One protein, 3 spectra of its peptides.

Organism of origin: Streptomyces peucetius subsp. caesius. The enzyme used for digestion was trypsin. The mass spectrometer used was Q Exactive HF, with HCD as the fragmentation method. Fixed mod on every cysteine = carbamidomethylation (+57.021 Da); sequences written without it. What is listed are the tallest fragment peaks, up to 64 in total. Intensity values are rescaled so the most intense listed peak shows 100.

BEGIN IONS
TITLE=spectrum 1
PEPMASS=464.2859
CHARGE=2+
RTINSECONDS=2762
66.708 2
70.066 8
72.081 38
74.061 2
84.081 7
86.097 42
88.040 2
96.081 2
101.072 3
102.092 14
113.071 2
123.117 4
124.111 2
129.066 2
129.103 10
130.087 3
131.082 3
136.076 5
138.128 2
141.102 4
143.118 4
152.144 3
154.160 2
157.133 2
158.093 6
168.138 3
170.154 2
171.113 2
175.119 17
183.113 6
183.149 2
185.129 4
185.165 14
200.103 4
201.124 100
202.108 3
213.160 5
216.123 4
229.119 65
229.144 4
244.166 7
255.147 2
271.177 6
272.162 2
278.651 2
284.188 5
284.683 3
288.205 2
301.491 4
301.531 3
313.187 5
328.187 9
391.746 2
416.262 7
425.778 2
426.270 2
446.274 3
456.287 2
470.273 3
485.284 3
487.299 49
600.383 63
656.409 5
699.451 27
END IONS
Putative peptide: DLVIAQLR (prob. 99%)
Interpreted peaks:
* 72.08 = immonium V
* 86.10 = immonium L/I
* 88.04 = a1
* 101.07 = immonium Q
* 157.13 = int. IA-CO
* 158.09 = y1-NH3
* 175.12 = y1
* 185.13 = int. IA
* 185.17 = int. LV-CO
* 200.10 = int. AQ
* 201.12 = a2
* 213.16 = int. LV
* 229.12 = b2
* 271.18 = y2-NH3
* 288.21 = y2
* 313.19 = int. IAQ
* 328.19 = b3
* 416.26 = y3
* 426.27 = int. IAQL
* 470.27 = y4-NH3
* 487.30 = y4
* 600.38 = y5
* 699.45 = y6

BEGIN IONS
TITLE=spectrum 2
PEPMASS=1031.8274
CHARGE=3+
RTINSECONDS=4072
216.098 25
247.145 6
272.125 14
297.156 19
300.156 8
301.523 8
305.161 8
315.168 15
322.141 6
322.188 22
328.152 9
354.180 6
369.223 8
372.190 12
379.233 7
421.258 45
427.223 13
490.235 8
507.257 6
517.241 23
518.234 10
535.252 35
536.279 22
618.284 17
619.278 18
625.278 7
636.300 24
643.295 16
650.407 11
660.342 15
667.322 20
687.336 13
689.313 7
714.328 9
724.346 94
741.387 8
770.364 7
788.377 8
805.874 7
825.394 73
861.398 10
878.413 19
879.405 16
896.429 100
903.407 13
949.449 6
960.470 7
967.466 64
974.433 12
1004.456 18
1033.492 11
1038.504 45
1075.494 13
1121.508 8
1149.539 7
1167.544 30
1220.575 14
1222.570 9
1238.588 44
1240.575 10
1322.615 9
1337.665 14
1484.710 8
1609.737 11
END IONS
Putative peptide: NTVGYTPYPTEVTDAFVAEAAATGMDVFR (prob. 99%)
Interpreted peaks:
* 216.10 = b2
* 247.15 = int. FV
* 272.13 = int. AEA
* 297.16 = b3-H2O
* 300.16 = int. VAE
* 305.16 = y2-NH3
* 315.17 = b3
* 322.14 = int. GYT
* 322.19 = y2
* 328.15 = int. PTE
* 354.18 = b4-H2O
* 372.19 = b4
* 421.26 = y3
* 427.22 = int. PTEV
* 507.26 = a5
* 517.24 = b5-H2O
* 518.23 = b5-NH3
* 535.25 = b5
* 536.28 = y4
* 618.28 = b6-H2O
* 619.28 = b6-NH3
* 636.30 = b6
* 643.30 = int. PTEVTD
* 667.32 = y5
* 687.34 = int. PYPTEV
* 724.35 = y6
* 825.39 = y7
* 878.41 = b8-H2O
* 879.41 = b8-NH3
* 896.43 = b8
* 949.45 = y9-H2O
* 967.47 = y9
* 1038.50 = y10
* 1149.54 = y11-H2O
* 1167.54 = y11
* 1220.58 = y12-H2O
* 1238.59 = y12
* 1322.62 = b12
* 1337.67 = y13
* 1484.71 = y14
* 1609.74 = b15

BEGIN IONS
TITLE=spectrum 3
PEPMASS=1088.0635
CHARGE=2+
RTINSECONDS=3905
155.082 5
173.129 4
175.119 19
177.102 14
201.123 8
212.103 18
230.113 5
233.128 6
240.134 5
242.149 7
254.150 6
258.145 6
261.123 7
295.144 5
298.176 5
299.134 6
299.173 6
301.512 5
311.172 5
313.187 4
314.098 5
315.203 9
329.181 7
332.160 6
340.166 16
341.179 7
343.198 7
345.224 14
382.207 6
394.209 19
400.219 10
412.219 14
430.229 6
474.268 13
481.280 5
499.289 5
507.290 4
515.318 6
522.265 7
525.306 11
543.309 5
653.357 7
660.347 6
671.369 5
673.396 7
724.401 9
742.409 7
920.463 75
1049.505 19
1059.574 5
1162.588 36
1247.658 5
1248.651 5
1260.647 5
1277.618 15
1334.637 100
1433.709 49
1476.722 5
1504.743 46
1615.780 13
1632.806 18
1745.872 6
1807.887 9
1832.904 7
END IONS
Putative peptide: ATGLSLQAVGDLEPYWEAVR (prob. 99%)
Interpreted peaks:
* 155.08 = b2-H2O
* 173.13 = int. LS-CO
* 175.12 = y1
* 201.12 = int. LS
* 212.10 = b3-H2O
* 230.11 = b3
* 233.13 = int. PY-CO
* 240.13 = int. GLS-H2O
* 242.15 = int. LQ
* 258.15 = int. GLS
* 261.12 = int. PY
* 299.17 = int. QAV
* 311.17 = int. SLQ-H2O
* 313.19 = int. LQA
* 315.20 = a4
* 329.18 = int. SLQ
* 343.20 = b4
* 345.22 = y3
* 400.22 = int. SLQA
* 412.22 = b5-H2O
* 430.23 = b5
* 474.27 = y4
* 515.32 = a6
* 525.31 = b6-H2O
* 543.31 = b6
* 653.36 = b7-H2O
* 660.35 = y5
* 671.37 = b7
* 724.40 = b8-H2O
* 742.41 = b8
* 920.46 = y7
* 1049.51 = y8
* 1162.59 = y9
* 1277.62 = y10
* 1334.64 = y11
* 1433.71 = y12
* 1504.74 = y13
* 1615.78 = y14-NH3
* 1632.81 = y14
* 1745.87 = y15
* 1832.90 = y16

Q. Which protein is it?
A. Pyruvate carboxylase (OGH68_01335, A0ABY6HZW2).

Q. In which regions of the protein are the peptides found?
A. DLVIAQLR (307-314), NTVGYTPYPTEVTDAFVAEAAATGMDVFR (609-637), ATGLSLQAVGDLEPYWEAVR (785-804).

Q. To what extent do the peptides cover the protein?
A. Covered: 57 of 1126 residues = 5%.